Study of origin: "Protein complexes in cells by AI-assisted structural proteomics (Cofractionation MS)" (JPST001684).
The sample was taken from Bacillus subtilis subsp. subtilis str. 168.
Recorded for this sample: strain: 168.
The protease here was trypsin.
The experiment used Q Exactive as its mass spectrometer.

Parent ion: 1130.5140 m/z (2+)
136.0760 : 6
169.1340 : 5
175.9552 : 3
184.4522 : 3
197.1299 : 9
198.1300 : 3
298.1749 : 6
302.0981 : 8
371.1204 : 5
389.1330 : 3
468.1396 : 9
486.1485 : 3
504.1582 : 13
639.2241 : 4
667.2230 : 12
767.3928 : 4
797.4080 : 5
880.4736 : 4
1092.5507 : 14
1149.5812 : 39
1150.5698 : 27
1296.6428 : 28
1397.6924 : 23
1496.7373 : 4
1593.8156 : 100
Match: N[+0.9840]GESDYPVTFGPDIMNYLAR
Conf.: probable
Other possibilities: none
Chemical formula: C100H146N24O34S
Precursor mass error: -0.9 ppm
Matched intensity: 87%
Cleavages seen: 11 of 19
Protein: Type II restriction enzyme BsuMI component YdiS (ydiS, O34885)
Residues whose order the peaks leave open: N1-E3, P12-D13, M15-R20
Assignments: 767.3928 [y6], 880.4736 [y7], 1092.5507 [y9], 1149.5812 [y10], 1296.6428 [y11], 1397.6924 [y12], 1496.7373 [y13], 1593.8156 [y14], 797.4080 [y14 2+], 302.0981 [b3], 389.1330 [b4], 504.1582 [b5], 667.2230 [b6], 371.1204 [b4-H2O], 486.1485 [b5-H2O], 639.2241 [a6], 169.1340 [int(PV-CO)], 197.1299 [int(PV)], 298.1749 [int(PVT)], 136.0760 [Y immonium]